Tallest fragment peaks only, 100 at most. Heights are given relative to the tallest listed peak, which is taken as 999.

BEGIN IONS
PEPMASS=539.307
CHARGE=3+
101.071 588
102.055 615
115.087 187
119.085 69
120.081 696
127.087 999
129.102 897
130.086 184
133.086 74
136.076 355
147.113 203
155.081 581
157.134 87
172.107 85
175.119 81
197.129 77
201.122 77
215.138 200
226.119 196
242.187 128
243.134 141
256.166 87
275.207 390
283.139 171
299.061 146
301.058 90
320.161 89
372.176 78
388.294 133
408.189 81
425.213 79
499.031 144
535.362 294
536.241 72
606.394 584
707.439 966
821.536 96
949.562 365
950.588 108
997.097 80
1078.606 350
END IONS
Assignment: GPQAALEELTAFLKK [99%]
PTMs: none
Chemical formula: C74H122N18O22
Matched intensity: 84%
Organism: Trypanosoma brucei
Explained peaks: a2 127.087, y6 707.439, y1-H2O 129.102, immonium F 120.081, immonium E 102.055, immonium Q 101.071, y5 606.394, b2 155.081, y2 275.207, y8 949.562, y9 1078.606, y4 535.362, y1 147.113, internal-LT 215.138, internal-PQ 226.119, y1-NH3 130.086, b3 283.139, internal-LE 243.134, y3 388.294, internal-LK 242.187, internal-TAF 320.161, internal-AAL 256.166, b5-NH3 408.189, b5 425.213, internal-LEE 372.176, internal-LT-H2O 197.129

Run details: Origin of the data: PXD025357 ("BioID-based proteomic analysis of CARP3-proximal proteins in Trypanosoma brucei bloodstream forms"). Sample origin: Trypanosoma brucei. Recorded for this sample: material: cells; time: bloodstream form. The proteins had been digested by trypsin. Measured on Q Exactive. Charge deconvolution was applied to those fragments whose charge was readable.